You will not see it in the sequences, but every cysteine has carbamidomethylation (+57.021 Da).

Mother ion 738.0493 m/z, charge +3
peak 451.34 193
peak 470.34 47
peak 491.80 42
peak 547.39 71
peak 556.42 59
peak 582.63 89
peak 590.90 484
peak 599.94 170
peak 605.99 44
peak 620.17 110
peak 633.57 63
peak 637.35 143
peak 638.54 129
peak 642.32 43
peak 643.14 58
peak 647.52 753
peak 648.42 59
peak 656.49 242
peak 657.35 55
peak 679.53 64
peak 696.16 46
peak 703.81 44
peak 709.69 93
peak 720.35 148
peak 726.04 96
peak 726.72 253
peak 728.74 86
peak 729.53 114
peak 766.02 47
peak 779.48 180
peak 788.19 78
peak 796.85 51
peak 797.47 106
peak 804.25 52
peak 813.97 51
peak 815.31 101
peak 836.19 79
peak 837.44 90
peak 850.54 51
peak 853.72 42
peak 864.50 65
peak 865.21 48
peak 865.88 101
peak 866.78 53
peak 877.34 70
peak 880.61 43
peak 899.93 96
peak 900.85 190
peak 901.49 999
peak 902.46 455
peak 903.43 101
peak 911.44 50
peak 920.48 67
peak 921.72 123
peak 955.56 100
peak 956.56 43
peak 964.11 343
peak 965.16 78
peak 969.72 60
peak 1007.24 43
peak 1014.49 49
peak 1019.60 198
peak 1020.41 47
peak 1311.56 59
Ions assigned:
y4 620.17
y7 +PAL 901.49
y7++ 451.34
y8 +L 1014.49
b8 911.44
b9++ +A 491.80
b10++ +E 556.42
b11++ +S 599.94
b12 +L 1311.56
b12++ 656.49
b15++ +PAL 796.85
b18++ +CWV 1019.60
b11-H2O++ 590.90
b12-H2O++ 647.52
y7 isotope 902.46
First choice: QFNHLSAIAESLPALCWVR
ID confidence: firm
Elemental formula: C100H154N28O27S
Theoretical neutral mass: 2211.1259 Da
Mass error: +0.1 ppm
Bond coverage: 7 of 18
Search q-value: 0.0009

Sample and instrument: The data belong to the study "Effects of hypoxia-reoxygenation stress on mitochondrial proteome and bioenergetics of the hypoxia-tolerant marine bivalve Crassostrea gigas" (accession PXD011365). Species: Magallana gigas. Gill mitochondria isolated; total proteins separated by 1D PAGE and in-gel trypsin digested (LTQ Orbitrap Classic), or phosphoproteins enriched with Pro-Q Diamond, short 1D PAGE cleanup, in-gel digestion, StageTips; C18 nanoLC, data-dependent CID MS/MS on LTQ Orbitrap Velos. Sample conditions: material: gill mitochondria; extract: phosphoprotein-enriched mitochondrial proteins. The protease here was trypsin. Fragmentation technique: CID. Low-resolution MS/MS; allow 0.5 m/z on fragment masses.